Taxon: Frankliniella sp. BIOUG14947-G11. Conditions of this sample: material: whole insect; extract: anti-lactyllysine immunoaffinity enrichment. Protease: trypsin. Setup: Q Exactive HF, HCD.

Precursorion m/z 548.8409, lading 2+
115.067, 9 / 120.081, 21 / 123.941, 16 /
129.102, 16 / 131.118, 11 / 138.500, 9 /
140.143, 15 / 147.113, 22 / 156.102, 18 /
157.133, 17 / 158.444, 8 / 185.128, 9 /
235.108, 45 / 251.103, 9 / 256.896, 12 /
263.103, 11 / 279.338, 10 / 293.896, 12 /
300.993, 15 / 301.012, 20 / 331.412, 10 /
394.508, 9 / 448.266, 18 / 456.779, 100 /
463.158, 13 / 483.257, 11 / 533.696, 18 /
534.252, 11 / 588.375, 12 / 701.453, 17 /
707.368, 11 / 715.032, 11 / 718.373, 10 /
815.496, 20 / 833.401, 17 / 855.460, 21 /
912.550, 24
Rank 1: LAPNLQK(+72.02)LK
Confidence: 90%
Mods: lactylation on K7; Molecular formula: C50H89N13O14; Calculated monoisotopic mass: 1095.6652 Da; Precursor error: +1.9 ppm; Intensity explained: 40%; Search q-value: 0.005; Source protein: Uncharacterized protein LOC113203548 isoform X1 (LOC113203548, A0A6J1RZ66); Position in protein: 66-74; Observed mass: 1095.667 Da
Fragment ions: y1-H2O = 129.102, y1 = 147.113, a2 = 157.133, b2 = 185.128, y7-NH3(2+) = 448.266, y7(2+) = 456.779, y4 = 588.375, y5 = 701.453, y6 = 815.496, y7 = 912.550